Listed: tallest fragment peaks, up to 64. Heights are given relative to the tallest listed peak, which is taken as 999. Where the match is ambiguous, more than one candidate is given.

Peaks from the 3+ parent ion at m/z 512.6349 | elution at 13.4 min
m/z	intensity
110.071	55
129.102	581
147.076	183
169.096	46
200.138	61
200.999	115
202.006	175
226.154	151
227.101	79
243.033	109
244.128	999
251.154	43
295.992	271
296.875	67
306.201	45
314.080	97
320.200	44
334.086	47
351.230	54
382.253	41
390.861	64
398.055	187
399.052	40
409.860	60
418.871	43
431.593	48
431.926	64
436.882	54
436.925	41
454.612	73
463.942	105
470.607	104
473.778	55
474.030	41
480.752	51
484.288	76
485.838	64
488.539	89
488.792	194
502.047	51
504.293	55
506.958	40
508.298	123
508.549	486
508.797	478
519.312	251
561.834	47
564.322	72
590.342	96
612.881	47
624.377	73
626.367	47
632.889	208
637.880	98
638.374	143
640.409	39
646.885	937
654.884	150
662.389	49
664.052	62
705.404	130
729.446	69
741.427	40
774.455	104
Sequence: RPKHPIKHQGLPQ [99%]
Mods: none
Formula: C69H114N24O16
Theoretical neutral mass: 1534.8845 Da
Share of listed intensity explained: 38%
Protein: Alpha-S1-casein (CSN1S1, P02662)
Organism: Bos taurus
Order not fixed by the main ion series: R1-K3, P5-I6, K7-Q9
Annotation:
147.076  y1+
244.128  y2+
382.253  b3+
519.312  b4+
729.446  b6+
561.834  b9++
590.342  b10++
646.885  b11++
227.101  y2-NH3+
251.154  b4-H2O++
488.792  b8-H2O++
637.880  b11-H2O++
638.374  b11-NH3++
506.958  p-NH3+++
110.071  imm(H)

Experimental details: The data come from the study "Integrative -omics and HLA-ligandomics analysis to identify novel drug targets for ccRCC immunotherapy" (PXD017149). The sample was sourced from Homo sapiens. Experimental condition: material: tumor tissue; clinical group: clear cell renal cell carcinoma; extract: HLA class II peptides (Tü39 and L243 immunoprecipitation). The spectra come from peptides that were not subjected to protease digestion. The peptide ions were fragmented by HCD; the mass spectrometer was LTQ Orbitrap.